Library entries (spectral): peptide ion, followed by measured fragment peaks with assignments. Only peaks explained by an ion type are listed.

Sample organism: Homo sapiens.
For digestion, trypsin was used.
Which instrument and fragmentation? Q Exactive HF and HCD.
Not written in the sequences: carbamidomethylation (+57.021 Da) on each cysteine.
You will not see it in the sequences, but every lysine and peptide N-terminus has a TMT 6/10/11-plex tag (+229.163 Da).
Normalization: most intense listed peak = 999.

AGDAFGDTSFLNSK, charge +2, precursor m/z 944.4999
120.081 160 imm. F
230.170 999 intact tag
273.212 141 a1
301.207 181 b1
358.228 57 b2
376.276 249 y1
463.308 158 y2
473.256 587 b3
544.293 167 b4
577.351 105 y3
663.366 78 a5
690.435 46 y4
691.361 94 b5
748.381 32 b6
837.504 42 y5
863.409 183 b7
924.535 43 y6
1023.496 34 a9
1025.584 66 y7
1051.489 35 b9
Confidence: 0.99

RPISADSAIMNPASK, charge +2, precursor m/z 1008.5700
230.170 999 intact tag
376.276 313 y1
386.271 539 b1
463.308 409 y2
514.290 87 b8++
570.833 84 b9++
579.382 75 b3-NH3
631.397 715 y4
665.426 52 b4-H2O
666.414 83 b4-NH3
693.372 79 b11++
745.440 175 y5
852.478 119 b6-NH3
869.504 858 b6
876.482 150 y6
939.511 65 b7-NH3
956.537 46 b7
1000.062 118 prec-NH3++
1010.547 98 b8-NH3
1027.570 70 b8
1028.577 87 b8 isotope
1112.661 92 a9
1140.660 73 b9
1147.636 84 y9
1148.634 94 y9 isotope
1243.703 114 a10
1271.697 55 b10
1357.744 89 a11
1358.750 89 a11 isotope
1385.742 112 b11
1386.741 142 b11 isotope
1612.863 69 y14-H2O
Confidence: 0.99

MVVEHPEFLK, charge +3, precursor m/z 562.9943
110.072 999 imm. H
120.081 132 imm. F
199.108 384 int PE-CO
227.103 376 int PE
230.170 528 intact tag
235.119 40 int HP
249.098 40 int EH-H2O
267.109 51 int EH
333.216 115 a1
361.210 441 b1
374.171 111 int PEF
376.276 600 y1
413.228 111 b5++
432.284 133 a2
460.279 665 b2
489.360 361 y2
491.289 22 y6-H2O++
526.277 38 b7++
531.353 95 a3
559.348 566 b3
636.428 504 y3
660.395 205 a4
688.390 909 b4
747.459 94 y4-H2O
765.471 257 y4
797.454 97 a5
825.449 89 b5
862.523 198 y5
Confidence: 0.99